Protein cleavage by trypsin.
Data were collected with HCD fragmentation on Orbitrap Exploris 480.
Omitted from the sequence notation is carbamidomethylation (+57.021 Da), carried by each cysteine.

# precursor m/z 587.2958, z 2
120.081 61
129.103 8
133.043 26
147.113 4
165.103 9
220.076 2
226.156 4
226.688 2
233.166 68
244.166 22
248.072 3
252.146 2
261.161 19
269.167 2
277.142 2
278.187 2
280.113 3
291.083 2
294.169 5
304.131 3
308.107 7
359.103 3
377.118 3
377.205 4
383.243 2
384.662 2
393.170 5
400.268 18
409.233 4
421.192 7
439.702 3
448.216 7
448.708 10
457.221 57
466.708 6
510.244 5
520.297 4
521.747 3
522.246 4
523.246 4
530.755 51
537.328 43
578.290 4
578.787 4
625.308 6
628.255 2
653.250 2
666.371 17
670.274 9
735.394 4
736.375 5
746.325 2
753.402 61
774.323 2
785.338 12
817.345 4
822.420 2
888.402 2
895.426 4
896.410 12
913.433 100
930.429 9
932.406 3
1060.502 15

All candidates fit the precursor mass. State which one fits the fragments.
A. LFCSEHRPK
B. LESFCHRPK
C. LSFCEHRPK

Pick A, LFCSEHRPK.

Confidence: almost certain
Fragment ions:
913.43,y7
233.17,a2
753.40,y6
120.08,F immonium
457.22,y7(2+)
530.76,y8(2+)
537.33,y4
133.04,C(cam) immonium
244.17,y2
261.16,b2
400.27,y3
666.37,y5
1060.50,y8
896.41,y7-NH3
448.71,y7-NH3(2+)
930.43,b7
129.10,y1-H2O
448.22,y7-H2O(2+)
421.19,b3
308.11,internal FC
294.17,internal HR
736.38,y6-NH3
510.24,internal SEHR
895.43,y7-H2O
735.39,y6-H2O
578.79,precursor-NH3(2+)
377.21,y6(2+)
226.16,y2-H2O
147.11,y1
522.25,y8-NH3(2+)
578.29,precursor-H2O(2+)
520.30,y4-NH3
280.11,internal FC-CO
521.75,y8-H2O(2+)
248.07,internal CS
774.32,b6
220.08,internal CS-CO
269.17,y4(2+)
383.24,y3-NH3